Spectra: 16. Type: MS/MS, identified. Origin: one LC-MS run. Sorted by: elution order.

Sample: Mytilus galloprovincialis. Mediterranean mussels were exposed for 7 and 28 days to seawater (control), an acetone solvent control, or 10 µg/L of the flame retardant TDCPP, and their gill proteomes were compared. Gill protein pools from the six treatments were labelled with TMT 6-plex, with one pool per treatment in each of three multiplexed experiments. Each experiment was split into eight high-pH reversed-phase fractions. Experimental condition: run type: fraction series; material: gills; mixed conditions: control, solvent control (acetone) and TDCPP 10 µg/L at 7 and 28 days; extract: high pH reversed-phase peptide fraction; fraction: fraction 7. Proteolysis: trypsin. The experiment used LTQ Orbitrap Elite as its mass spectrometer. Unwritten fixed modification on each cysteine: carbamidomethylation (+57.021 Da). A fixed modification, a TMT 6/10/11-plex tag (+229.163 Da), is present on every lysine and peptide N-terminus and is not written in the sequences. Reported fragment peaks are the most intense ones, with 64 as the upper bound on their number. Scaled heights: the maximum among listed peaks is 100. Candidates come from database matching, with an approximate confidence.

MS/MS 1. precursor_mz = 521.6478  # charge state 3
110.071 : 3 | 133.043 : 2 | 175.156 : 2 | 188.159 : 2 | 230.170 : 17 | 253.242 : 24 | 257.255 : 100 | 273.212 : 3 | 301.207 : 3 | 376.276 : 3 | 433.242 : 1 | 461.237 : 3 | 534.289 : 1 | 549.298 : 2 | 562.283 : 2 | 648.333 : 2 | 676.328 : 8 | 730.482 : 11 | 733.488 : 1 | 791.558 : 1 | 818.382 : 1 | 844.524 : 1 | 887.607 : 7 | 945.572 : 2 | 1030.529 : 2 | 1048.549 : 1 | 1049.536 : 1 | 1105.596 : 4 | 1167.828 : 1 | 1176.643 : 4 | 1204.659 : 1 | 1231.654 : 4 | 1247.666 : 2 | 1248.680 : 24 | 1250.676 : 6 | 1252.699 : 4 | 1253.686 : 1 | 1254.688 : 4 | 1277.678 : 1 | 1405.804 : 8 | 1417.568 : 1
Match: ACTNPGKK [90%]
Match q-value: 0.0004
Marked peaks: 133.043 (imm C(cam)); 230.170 (whole tag); 273.212 (a1); 301.207 (b1); 376.276 (y1); 433.242 (a2); 461.237 (b2); 534.289 (a3); 562.283 (b3); 648.333 (a4); 676.328 (b4); 887.607 (y4)

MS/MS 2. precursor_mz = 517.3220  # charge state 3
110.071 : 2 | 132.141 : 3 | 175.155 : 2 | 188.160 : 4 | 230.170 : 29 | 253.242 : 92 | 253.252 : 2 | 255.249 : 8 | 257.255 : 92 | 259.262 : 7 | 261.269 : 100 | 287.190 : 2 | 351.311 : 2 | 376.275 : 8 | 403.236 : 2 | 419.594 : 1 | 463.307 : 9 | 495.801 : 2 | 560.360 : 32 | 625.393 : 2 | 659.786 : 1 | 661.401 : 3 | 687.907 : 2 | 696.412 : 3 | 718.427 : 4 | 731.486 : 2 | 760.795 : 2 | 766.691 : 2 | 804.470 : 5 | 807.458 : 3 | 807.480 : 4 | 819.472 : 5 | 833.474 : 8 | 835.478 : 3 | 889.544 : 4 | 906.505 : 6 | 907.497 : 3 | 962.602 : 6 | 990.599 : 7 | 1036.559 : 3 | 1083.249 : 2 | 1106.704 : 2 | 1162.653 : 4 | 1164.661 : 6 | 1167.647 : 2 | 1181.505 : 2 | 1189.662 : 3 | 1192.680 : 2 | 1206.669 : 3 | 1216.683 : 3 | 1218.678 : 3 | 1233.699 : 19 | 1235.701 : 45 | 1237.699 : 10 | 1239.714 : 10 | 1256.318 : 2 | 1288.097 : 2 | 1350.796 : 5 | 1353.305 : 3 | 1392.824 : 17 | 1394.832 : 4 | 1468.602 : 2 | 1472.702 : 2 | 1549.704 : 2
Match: GKSTGTPSK [90%]
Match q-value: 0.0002
Marked peaks: 230.170 (whole tag); 287.190 (b1); 376.275 (y1); 463.307 (y2); 495.801 (b6++); 560.360 (y3); 661.401 (y4); 718.427 (y5); 731.486 (b3); 819.472 (y6); 889.544 (b5); 906.505 (y7); 962.602 (a6); 990.599 (b6)

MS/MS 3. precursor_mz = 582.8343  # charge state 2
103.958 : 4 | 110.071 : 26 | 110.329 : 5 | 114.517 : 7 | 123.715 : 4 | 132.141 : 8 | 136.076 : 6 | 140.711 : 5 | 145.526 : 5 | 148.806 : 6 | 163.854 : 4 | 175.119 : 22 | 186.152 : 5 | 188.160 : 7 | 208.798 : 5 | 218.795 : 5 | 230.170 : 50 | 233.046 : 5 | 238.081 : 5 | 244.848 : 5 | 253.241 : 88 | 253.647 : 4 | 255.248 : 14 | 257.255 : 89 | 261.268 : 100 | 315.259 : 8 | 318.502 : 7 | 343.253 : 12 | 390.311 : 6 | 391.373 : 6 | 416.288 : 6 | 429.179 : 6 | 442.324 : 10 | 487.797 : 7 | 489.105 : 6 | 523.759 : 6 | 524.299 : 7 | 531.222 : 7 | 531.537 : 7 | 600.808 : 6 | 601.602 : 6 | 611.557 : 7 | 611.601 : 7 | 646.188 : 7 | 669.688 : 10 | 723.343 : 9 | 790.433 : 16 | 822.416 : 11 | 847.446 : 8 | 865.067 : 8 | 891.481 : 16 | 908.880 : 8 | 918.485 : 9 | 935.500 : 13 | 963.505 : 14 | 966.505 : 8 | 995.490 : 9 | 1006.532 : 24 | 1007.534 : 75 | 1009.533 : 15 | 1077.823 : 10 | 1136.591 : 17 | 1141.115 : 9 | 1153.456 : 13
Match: LVCTSTVR [90%]
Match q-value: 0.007
Marked peaks: 175.119 (y1); 230.170 (whole tag); 315.259 (a1); 343.253 (b1); 442.324 (b2); 723.343 (y6); 790.433 (b5); 822.416 (y7); 891.481 (b6)

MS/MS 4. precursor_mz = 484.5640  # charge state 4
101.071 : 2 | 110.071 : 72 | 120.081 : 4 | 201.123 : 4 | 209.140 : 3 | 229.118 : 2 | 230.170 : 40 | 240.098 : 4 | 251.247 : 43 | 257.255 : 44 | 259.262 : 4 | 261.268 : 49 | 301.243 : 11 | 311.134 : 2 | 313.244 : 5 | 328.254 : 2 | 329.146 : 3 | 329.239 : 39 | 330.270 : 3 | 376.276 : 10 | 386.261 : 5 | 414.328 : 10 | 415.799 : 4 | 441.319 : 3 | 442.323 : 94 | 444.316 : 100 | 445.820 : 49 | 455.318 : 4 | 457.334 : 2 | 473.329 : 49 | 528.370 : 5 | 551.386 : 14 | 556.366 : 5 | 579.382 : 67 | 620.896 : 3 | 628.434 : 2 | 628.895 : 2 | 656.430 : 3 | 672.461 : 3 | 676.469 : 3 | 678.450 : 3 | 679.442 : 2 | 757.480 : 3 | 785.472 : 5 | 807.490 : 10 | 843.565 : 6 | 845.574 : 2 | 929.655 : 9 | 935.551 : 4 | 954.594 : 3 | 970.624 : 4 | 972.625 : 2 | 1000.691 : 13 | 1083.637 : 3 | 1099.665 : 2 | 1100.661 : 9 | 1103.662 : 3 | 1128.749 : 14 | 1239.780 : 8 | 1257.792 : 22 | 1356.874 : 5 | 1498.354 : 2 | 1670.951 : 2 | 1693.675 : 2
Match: VIHVEQAVKPK [99%]
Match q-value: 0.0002
Marked peaks: 101.071 (imm Q); 110.071 (imm H); 201.123 (internal-VE-CO); 229.118 (internal-VE); 230.170 (whole tag); 301.243 (a1); 311.134 (internal-EQA-H2O); 329.146 (internal-EQA); 329.239 (b1); 376.276 (y1); 414.328 (a2); 415.799 (y3++); 442.323 (b2); 455.318 (y2-H2O); 457.334 (internal-VK); 473.329 (y2); 528.370 (internal-AVK); 551.386 (a3); 556.366 (y6-NH3++); 579.382 (b3); 656.430 (internal-QAVK); 678.450 (b4); 807.490 (b5); 929.655 (y4); 935.551 (b6); 1000.691 (y5); 1128.749 (y6); 1239.780 (y7-H2O); 1257.792 (y7)

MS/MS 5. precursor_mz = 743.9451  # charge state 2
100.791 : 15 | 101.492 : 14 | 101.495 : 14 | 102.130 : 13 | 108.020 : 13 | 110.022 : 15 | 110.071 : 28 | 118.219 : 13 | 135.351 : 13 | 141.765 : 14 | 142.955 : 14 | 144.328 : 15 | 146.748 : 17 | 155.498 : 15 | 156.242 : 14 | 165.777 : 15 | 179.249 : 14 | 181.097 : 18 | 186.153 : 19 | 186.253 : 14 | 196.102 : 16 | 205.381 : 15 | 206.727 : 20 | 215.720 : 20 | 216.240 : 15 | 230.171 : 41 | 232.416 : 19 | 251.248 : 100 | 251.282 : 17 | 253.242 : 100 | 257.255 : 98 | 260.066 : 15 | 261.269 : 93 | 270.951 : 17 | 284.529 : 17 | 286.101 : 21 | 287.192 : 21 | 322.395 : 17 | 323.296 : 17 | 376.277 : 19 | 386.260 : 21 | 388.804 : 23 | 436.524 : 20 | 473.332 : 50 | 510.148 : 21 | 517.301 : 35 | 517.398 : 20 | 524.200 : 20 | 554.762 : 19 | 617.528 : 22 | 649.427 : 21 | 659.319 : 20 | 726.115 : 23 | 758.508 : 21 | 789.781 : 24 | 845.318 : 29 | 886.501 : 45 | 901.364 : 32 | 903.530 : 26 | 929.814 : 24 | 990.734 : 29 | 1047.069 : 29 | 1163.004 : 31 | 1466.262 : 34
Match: GVMLQQQPK [90%]
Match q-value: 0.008
Marked peaks: 230.171 (whole tag); 287.192 (b1); 376.277 (y1); 386.260 (b2); 473.332 (y2); 517.301 (b3); 886.501 (b6)

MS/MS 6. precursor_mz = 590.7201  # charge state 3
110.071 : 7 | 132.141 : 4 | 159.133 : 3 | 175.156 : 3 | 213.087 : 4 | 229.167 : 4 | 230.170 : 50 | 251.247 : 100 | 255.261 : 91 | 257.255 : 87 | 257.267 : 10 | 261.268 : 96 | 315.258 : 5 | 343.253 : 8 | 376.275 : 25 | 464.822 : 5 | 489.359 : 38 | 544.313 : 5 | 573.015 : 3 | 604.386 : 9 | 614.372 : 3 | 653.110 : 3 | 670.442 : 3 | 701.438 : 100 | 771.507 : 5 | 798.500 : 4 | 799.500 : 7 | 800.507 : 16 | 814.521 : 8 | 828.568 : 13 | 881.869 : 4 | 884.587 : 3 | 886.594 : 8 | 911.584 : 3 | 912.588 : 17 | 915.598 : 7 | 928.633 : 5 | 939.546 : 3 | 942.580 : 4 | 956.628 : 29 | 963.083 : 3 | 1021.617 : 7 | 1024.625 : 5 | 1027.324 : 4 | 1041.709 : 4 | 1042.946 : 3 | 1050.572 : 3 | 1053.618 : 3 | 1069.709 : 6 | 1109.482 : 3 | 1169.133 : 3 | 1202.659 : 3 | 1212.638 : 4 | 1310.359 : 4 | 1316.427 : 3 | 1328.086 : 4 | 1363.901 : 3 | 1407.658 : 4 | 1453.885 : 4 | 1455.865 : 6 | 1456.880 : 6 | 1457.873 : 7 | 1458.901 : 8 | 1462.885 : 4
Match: LKQQIPDIK [95%]
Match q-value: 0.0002
Marked peaks: 230.170 (whole tag); 315.258 (a1); 343.253 (b1); 376.275 (y1); 489.359 (y2); 604.386 (y3); 701.438 (y4); 814.521 (y5); 828.568 (b3); 928.633 (a4); 942.580 (y6); 956.628 (b4); 1053.618 (y7-NH3); 1069.709 (b5)

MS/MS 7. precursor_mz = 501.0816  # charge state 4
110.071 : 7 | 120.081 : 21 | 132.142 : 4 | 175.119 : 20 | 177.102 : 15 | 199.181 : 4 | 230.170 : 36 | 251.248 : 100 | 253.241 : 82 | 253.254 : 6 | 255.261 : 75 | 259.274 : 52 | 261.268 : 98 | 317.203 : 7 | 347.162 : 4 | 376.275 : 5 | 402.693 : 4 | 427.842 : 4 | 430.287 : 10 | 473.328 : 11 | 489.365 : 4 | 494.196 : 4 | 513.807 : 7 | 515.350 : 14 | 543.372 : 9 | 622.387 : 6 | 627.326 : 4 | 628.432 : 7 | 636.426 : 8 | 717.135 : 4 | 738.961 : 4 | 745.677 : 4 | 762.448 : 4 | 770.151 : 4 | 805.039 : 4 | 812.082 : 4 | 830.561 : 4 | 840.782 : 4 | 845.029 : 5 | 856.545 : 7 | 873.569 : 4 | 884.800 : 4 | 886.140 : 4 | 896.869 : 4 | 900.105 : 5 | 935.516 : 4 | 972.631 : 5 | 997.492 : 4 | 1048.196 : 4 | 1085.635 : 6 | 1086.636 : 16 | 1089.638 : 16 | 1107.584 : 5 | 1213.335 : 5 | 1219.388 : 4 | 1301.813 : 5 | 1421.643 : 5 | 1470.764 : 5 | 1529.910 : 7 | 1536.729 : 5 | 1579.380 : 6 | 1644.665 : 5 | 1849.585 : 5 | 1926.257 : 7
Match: SLIKEVDIIKR [90%]
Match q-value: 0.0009
Marked peaks: 175.119 (y1); 230.170 (whole tag); 317.203 (b1); 430.287 (b2); 515.350 (y2-NH3); 543.372 (b3); 622.387 (b7++); 628.432 (y3-NH3); 856.545 (y5-NH3); 873.569 (y5); 972.631 (y6)

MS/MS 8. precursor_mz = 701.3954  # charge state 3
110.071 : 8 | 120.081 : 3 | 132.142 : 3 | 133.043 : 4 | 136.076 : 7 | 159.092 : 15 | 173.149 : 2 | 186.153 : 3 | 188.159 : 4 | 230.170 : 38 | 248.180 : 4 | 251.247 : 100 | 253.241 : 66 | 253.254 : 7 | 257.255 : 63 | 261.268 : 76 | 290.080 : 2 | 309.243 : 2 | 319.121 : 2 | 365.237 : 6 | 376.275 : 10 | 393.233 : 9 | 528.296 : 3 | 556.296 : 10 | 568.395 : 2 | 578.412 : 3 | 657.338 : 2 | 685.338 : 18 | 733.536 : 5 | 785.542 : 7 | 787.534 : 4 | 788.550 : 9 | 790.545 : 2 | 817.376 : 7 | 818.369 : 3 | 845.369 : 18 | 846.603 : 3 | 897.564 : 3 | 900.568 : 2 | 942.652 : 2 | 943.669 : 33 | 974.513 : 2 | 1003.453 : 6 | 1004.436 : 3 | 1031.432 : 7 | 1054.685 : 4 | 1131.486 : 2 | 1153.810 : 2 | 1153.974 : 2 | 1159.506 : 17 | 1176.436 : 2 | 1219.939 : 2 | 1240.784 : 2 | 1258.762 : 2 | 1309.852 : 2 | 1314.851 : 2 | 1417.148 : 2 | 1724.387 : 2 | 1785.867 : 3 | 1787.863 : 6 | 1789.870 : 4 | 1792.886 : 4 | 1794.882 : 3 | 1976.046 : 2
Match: YYECWQPLKK [99%]
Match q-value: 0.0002
Marked peaks: 133.043 (imm C(cam)); 136.076 (imm Y); 159.092 (imm W); 230.170 (whole tag); 365.237 (a1); 376.275 (y1); 393.233 (b1); 528.296 (a2); 556.296 (b2); 657.338 (a3); 685.338 (b3); 733.536 (y2); 817.376 (a4); 845.369 (b4); 943.669 (y4); 1159.506 (b6); 1240.784 (y6-NH3)

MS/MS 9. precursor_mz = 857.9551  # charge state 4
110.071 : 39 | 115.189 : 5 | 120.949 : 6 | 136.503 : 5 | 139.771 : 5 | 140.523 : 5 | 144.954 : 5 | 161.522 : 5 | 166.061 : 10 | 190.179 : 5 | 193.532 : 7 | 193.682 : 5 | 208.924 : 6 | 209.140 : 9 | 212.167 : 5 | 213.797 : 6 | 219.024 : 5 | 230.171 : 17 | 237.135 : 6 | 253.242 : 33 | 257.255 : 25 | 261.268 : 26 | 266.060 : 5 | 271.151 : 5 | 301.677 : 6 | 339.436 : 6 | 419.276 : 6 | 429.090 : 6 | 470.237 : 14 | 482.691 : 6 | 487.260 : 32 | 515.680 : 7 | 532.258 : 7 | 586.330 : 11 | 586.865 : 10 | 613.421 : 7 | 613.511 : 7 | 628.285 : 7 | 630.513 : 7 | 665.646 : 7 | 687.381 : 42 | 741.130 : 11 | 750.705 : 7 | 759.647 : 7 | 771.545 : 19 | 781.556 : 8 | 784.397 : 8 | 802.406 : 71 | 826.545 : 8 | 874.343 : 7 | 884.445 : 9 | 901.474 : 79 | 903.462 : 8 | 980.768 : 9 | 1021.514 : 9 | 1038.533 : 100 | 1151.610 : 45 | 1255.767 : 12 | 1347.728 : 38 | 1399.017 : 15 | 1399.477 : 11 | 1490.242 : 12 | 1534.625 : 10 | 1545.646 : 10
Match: LKAPVCQGYGMTETSPVIHVDTVPNTR [90%]
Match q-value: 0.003
Marked peaks: 110.071 (imm H); 209.140 (internal-HV-CO); 230.171 (whole tag); 237.135 (internal-HV); 470.237 (y4-NH3); 487.260 (y4); 586.330 (y5); 687.381 (y6); 771.545 (b3); 784.397 (y7-H2O); 802.406 (y7); 884.445 (y8-NH3); 901.474 (y8); 1021.514 (y9-NH3); 1038.533 (y9); 1151.610 (y10); 1255.767 (b7); 1347.728 (y12)

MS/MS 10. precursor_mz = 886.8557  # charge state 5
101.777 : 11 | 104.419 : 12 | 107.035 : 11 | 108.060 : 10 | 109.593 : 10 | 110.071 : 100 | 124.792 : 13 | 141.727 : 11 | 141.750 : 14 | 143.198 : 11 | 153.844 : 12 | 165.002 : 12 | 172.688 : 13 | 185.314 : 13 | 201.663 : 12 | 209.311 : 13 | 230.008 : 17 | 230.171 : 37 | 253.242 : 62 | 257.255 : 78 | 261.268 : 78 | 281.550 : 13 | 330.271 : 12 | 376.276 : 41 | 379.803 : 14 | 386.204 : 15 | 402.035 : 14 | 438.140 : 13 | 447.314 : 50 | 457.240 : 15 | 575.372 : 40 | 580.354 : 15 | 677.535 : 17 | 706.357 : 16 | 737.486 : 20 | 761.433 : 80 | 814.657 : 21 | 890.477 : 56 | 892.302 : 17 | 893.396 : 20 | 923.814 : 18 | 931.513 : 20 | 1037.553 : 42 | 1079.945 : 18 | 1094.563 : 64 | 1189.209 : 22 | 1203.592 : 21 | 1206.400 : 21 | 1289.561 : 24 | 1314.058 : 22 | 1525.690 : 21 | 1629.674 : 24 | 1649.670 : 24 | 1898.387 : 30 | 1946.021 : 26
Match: AFEEMDKDGSGSLTKEELEAGLSSHGFEGEQAK [90%]
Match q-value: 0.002
Marked peaks: 110.071 (imm H); 230.171 (whole tag); 376.276 (y1); 447.314 (y2); 575.372 (y3); 706.357 (b4); 761.433 (y5); 890.477 (y6); 1037.553 (y7); 1094.563 (y8)

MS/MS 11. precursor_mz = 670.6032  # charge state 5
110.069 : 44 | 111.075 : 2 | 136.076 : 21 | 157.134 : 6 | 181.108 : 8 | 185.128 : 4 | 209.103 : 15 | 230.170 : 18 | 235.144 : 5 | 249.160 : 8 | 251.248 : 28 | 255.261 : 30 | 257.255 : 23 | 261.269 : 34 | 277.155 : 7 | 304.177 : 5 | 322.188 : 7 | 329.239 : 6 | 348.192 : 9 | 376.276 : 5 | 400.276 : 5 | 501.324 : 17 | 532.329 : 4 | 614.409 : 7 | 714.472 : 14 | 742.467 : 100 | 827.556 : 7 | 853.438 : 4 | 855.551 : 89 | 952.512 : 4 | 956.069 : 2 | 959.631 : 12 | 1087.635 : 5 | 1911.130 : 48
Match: VATLGALHALYVPLEIREDVPEKK [90%]
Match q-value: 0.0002
Marked peaks: 136.076 (imm Y); 157.134 (internal-AL-CO); 181.108 (internal-HA-CO); 185.128 (internal-AL); 209.103 (internal-HA); 230.170 (whole tag); 249.160 (internal-LY-CO); 277.155 (internal-LY); 322.188 (internal-ALH); 329.239 (b1); 348.192 (internal-ALY); 376.276 (y1); 400.276 (b2); 501.324 (b3); 532.329 (b9++); 614.409 (b4); 714.472 (a6); 742.467 (b6); 827.556 (a7); 855.551 (b7); 956.069 (y12++); 959.631 (y4); 1911.130 (y12)

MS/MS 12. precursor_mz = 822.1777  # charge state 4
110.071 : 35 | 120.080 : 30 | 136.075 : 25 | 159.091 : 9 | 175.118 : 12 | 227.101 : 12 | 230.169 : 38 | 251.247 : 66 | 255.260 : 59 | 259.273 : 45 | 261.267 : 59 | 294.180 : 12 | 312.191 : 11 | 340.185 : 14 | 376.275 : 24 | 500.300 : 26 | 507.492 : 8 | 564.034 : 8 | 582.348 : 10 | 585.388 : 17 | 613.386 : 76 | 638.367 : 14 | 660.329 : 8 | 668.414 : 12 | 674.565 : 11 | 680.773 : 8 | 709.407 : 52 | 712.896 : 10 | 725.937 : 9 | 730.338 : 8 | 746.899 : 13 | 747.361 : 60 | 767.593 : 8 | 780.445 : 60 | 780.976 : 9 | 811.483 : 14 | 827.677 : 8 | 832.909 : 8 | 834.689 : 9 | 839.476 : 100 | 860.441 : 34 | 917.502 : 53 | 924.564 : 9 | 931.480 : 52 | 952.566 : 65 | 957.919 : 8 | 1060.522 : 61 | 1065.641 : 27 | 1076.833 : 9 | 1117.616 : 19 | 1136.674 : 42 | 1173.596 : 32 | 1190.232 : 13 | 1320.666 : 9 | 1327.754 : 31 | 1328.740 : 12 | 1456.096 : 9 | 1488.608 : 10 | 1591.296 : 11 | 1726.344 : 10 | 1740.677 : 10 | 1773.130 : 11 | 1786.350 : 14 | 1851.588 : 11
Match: NVKPEHYLYTM(+15.99)DFLEAISEELNR [90%]
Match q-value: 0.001
Marked peaks: 110.071 (imm H); 120.080 (imm F); 136.075 (imm Y); 175.118 (y1); 230.169 (whole tag); 582.348 (b6++); 660.329 (y5); 730.338 (y6-NH3); 747.361 (y6); 860.441 (y7); 931.480 (y8); 1060.522 (y9); 1173.596 (y10); 1320.666 (y11)
Likely interfering peptide: GVNIPEIIAPITVHAAFDK [z=3] - 376.275 (y1); 500.300 (b3); 613.386 (b4); 638.367 (y3); 709.407 (y4); 780.445 (y5); 839.476 (b6); 917.502 (y6); 952.566 (b7); 1065.641 (b8); 1117.616 (y8); 1136.674 (b9); 1327.754 (y10)

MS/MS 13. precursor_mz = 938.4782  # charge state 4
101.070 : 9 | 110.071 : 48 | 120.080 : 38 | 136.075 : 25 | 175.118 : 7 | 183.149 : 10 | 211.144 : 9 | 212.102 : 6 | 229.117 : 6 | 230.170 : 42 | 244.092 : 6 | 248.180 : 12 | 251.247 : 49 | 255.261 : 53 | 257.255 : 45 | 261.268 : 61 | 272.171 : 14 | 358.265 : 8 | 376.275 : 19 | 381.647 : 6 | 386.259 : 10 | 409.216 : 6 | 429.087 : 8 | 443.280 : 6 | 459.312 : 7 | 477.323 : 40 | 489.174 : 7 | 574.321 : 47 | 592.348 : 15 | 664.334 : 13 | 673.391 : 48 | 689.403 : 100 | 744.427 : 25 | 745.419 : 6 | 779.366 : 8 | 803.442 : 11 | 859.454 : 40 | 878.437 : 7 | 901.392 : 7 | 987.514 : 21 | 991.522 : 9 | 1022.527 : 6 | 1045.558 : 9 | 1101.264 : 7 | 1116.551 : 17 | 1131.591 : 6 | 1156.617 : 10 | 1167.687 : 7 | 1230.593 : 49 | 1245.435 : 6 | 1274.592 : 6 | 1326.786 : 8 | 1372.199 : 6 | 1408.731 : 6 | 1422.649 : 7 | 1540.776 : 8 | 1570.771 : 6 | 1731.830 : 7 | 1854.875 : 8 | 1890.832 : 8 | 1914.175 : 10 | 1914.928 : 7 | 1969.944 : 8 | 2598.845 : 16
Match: GVGMVADQENPLVMNVLHASSTAYSFNPDTK [90%]
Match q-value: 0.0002
Marked peaks: 101.070 (imm Q); 110.071 (imm H); 120.080 (imm F); 136.075 (imm Y); 183.149 (internal-PL-CO); 211.144 (internal-PL); 212.102 (internal-NP); 230.170 (whole tag); 244.092 (internal-DQ); 358.265 (a2); 376.275 (y1); 386.259 (b2); 409.216 (internal-LHAS); 443.280 (b3); 459.312 (y2-H2O); 477.323 (y2); 574.321 (b4); 592.348 (y3); 673.391 (b5); 689.403 (y4); 744.427 (b6); 803.442 (y5); 859.454 (b7); 987.514 (b8); 1116.551 (b9); 1230.593 (b10)

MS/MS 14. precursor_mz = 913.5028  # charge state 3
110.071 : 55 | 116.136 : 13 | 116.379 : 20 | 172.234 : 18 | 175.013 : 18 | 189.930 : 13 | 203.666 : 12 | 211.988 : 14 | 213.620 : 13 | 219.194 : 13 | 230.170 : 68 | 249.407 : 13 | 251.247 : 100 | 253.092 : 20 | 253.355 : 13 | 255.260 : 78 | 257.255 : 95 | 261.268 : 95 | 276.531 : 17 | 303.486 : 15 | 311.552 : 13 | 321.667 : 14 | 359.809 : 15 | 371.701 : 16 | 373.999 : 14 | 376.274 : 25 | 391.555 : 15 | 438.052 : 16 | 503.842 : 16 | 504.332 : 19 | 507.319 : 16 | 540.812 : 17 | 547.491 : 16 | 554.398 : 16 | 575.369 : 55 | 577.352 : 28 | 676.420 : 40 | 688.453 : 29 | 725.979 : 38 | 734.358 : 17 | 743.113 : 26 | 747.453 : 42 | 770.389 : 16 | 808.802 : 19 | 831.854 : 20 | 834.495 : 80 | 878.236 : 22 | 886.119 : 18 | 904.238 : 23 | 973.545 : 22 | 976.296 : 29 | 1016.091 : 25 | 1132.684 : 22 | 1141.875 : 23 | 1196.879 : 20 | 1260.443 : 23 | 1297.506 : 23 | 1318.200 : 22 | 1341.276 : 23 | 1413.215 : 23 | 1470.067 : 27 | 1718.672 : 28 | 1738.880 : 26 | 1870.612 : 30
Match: YLAVASHDNFVDIYNVIAQK [90%]
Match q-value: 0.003
Marked peaks: 110.071 (imm H); 230.170 (whole tag); 376.274 (y1); 504.332 (y2); 575.369 (y3); 577.352 (b3); 676.420 (b4); 688.453 (y4); 747.453 (b5); 834.495 (b6)

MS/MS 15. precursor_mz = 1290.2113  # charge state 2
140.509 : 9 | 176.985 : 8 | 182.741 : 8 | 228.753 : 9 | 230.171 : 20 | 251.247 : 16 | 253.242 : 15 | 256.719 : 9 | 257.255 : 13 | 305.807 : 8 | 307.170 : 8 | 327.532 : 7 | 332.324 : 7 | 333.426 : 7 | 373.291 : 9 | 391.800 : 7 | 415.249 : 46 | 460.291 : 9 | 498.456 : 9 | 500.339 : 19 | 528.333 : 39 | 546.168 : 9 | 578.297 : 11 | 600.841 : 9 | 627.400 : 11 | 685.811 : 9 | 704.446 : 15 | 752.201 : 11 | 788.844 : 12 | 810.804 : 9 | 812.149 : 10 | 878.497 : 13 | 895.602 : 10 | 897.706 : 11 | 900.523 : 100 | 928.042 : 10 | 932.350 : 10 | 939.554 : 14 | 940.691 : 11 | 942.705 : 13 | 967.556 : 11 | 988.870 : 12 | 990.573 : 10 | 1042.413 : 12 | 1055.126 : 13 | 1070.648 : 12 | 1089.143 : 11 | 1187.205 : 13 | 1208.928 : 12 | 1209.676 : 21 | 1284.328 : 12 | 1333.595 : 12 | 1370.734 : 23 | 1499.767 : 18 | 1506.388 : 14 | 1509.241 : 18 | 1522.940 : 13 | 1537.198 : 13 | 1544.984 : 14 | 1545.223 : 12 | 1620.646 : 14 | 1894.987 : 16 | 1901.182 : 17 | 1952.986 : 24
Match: ANIVGPWIENQLDGVASIGVAAR [90%]
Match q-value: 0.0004
Marked peaks: 230.171 (whole tag); 415.249 (b2); 500.339 (a3); 528.333 (b3); 627.400 (b4); 900.523 (y10); 939.554 (a7); 967.556 (b7); 1209.676 (b9); 1370.734 (y14); 1499.767 (y15)

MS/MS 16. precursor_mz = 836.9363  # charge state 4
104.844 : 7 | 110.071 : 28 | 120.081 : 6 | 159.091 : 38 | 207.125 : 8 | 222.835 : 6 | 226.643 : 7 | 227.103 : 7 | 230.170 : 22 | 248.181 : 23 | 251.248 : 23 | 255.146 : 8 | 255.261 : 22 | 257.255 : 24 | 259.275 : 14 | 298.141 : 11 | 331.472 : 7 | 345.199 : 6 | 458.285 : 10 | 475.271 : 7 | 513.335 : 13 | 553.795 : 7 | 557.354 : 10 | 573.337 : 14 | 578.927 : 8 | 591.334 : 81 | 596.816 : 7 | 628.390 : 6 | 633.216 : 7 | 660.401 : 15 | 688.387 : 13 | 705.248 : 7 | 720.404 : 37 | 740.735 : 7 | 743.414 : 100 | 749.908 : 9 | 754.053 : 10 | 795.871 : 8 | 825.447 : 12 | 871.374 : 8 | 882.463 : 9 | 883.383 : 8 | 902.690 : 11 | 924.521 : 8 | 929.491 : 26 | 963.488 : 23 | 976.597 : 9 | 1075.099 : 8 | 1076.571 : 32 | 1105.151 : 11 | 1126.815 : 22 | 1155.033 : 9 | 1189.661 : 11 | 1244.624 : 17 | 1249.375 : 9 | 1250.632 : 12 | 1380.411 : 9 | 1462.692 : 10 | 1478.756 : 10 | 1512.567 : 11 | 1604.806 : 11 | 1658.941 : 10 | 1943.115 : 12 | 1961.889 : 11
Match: FVDPHVTCFEPEALGNLIIGMDFHK [90%]
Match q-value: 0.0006
Marked peaks: 110.071 (imm H); 120.081 (imm F); 230.170 (whole tag); 298.141 (internal-PEA); 513.335 (y2); 591.334 (b3); 660.401 (y3); 688.387 (b4); 825.447 (b5); 924.521 (b6); 963.488 (y6); 1076.571 (y7); 1189.661 (y8)